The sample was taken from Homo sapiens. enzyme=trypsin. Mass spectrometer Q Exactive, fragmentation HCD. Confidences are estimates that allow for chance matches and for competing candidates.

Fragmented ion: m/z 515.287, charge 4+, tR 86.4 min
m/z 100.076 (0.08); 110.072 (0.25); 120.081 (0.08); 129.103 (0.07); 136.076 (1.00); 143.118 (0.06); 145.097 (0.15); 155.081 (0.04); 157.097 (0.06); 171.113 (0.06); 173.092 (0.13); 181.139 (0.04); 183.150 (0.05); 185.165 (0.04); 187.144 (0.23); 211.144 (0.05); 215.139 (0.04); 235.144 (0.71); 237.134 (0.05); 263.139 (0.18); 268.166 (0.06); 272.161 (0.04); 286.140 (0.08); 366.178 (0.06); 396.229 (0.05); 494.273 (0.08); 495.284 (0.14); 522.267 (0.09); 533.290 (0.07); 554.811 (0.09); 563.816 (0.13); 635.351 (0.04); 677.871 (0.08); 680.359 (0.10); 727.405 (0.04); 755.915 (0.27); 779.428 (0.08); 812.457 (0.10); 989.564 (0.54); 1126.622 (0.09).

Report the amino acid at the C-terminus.
Arginine [R].

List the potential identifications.
YVATLGVEVHPLVFHTNR[+6.0201] 99%

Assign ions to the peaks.
181.139 y1+, 396.229 y3+, 533.290 y4+, 680.359 y5+, 779.428 y6+, 989.564 y8+, 495.284 y8++, 1126.622 y9+, 563.816 y9++, 677.871 y11++, 727.405 y12++, 755.915 y13++, 812.457 y14++, 263.139 b2+, 554.811 y9-H2O++, 235.144 a2+, 129.103 internal GV-CO, 143.118 internal VA-CO, 145.097 internal AT-CO, 155.081 internal AT-H2O, 157.097 internal GV, 171.113 internal VA, 173.092 internal AT, 183.150 internal PL-CO, 187.144 internal TL-CO, 211.144 internal PL, 215.139 internal TL, 237.134 internal VH, 272.161 internal VAT, 286.140 internal GVE, 366.178 internal EVH, 110.072 Imm-H, 120.081 Imm-F, 136.076 Imm-Y

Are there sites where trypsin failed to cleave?
None present.

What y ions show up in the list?
y1, y3, y4, y5, y6, y8, y9, y11, y12, y13 and y14.

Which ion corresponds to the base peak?
m/z 136.076 = Imm-Y; the immonium ion of tyrosine.